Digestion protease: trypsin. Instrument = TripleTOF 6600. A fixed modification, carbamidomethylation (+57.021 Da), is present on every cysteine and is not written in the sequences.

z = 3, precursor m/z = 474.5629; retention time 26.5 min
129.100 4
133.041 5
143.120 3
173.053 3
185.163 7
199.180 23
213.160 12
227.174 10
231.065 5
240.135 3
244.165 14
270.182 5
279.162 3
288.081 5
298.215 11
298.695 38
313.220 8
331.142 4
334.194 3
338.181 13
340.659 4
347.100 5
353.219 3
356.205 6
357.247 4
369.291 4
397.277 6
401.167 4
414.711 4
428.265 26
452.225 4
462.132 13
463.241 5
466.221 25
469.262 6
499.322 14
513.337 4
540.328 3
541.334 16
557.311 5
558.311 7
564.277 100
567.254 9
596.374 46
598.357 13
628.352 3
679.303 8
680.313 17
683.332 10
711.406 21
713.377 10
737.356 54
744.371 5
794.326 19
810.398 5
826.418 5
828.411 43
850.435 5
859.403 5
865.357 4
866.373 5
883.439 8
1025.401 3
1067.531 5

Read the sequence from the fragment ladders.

The precursor ion at m/z 474.5629 carries charge 3+, so its neutral mass is 1420.667 Da.

The y ions, taken from the C-terminus, build up from water plus a proton (19.018):
y2 338.181: +319.163 = a gap that could be R + Y
y4 564.277: +226.096 = a gap that could be E + P
y5 679.303: +115.026 = D
y6 794.326: +115.023 = D
y7 865.357: +71.031 = A
y8 1025.401: +160.044 = C(+57.02)
Delta mass, final y ion to intact peptide (MH+): 396.27 = a stretch of undetermined residues

In the b series, reading runs from the N-terminus and begins at a proton (1.007):
b2 227.174: +226.167 = possibly L/I + L/I
b3 298.215: +71.041 = A
b4 397.277: +99.062 = V
b5 557.311: +160.034 = C(+57.02)
b6 628.352: +71.041 = A

Putting the steps together: [226.167]AVCADD[226.096][319.163]. This is not a full sequence.

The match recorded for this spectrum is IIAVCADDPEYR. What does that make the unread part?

226.167 = II (calculated 226.168)
226.096 = PE (calculated 226.095)
319.163 = YR (calculated 319.164)
The whole peptide comes to 1420.666 Da, against 1420.667 measured.

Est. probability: 99%
Marked peaks: 199.180 a2 | 227.174 b2 | 298.215 b3 | 331.142 AVC internal | 338.181 y2 | 347.100 CAD internal | 397.277 b4 | 462.132 CADD internal | 557.311 b5 | 564.277 y4 | 628.352 b6 | 679.303 y5 | 794.326 y6 | 865.357 y7 | 1025.401 y8